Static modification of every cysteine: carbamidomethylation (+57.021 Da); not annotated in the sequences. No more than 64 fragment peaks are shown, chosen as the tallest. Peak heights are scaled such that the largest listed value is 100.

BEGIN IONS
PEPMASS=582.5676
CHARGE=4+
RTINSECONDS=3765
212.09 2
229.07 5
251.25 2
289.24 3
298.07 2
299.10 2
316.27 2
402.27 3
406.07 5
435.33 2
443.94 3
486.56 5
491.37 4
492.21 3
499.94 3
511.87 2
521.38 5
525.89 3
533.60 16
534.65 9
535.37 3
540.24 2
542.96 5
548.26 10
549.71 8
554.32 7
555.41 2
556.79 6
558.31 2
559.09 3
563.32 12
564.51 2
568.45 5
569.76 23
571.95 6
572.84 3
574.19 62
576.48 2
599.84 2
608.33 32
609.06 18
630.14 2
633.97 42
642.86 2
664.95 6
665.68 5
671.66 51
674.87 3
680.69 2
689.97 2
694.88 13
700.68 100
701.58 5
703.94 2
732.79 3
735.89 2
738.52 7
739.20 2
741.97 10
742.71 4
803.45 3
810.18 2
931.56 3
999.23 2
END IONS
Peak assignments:
- b2-NH3, 212.09
- b2, 229.07
- y3, 289.24
- b3-H2O, 298.07
- y14(3+), 533.60
- y6-H2O, 558.31
- y6, 576.48
- y11(2+), 608.33
- y16(3+), 633.97
- y12(2+), 664.95
- y17(3+), 671.66
- y18-NH3(3+) or y18-H2O(3+), 694.88
- y18(3+), 700.68
- y8, 803.45
- y9, 931.56
First choice: NNSLWDRLIFHKVQSSLGGR 99%
PTMs: none | Explained intensity: 50% | Measured neutral mass: 2326.241 Da | Residues whose order the peaks leave open: W5-D6, R7-L8, F10-H11, V13-Q14, S15-L17, G18-R20

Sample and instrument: The sample under study is from Homo sapiens. Recorded for this sample: material: cultured cells; health: colorectal cancer; mixed cell lines: SW480 (non-metastatic) and SW620 (metastatic). Digestion of the proteins employed trypsin. MS/MS acquired on LTQ Orbitrap Velos. Expect fragment mass errors of up to 0.5 m/z.